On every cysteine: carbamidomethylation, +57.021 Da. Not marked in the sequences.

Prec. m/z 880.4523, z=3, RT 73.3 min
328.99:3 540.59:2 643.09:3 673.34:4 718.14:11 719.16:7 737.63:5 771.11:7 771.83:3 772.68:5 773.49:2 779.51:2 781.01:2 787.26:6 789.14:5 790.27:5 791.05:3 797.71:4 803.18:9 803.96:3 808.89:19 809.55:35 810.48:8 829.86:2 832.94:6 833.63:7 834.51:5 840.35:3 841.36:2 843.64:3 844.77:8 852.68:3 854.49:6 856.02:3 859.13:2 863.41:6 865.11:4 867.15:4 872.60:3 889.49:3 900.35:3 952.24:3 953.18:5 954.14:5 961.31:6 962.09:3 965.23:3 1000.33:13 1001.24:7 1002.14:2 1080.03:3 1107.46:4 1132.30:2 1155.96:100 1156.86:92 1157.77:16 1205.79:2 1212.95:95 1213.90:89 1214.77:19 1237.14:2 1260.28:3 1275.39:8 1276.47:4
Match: TLNPDVAELIGEHGIQAYPFTPEK (0.90)
Chemical formula: C120H183N29O38; Calculated mass: 2638.3279 Da; Precursor mass error: +2.7 ppm; Explained intensity: 39%; Precursor neutral mass: 2638.335 Da; Stretches of unproven order: T1-L2, P4-V6, L9-Y18, P19-K24
Peak assignments: [(718.14, "y6"), (803.18, "y22-18^3+"), (809.55, "y22^3+"), (840.35, "b8"), (863.41, "y7-18"), (965.23, "y17^2+"), (1000.33, "y18^2+"), (1155.96, "y21^2+"), (1212.95, "y22^2+")]

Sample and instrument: The digesting enzyme was trypsin. Method used for fragmentation: CID. Fragment masses are of low resolution, good to about 0.5 m/z.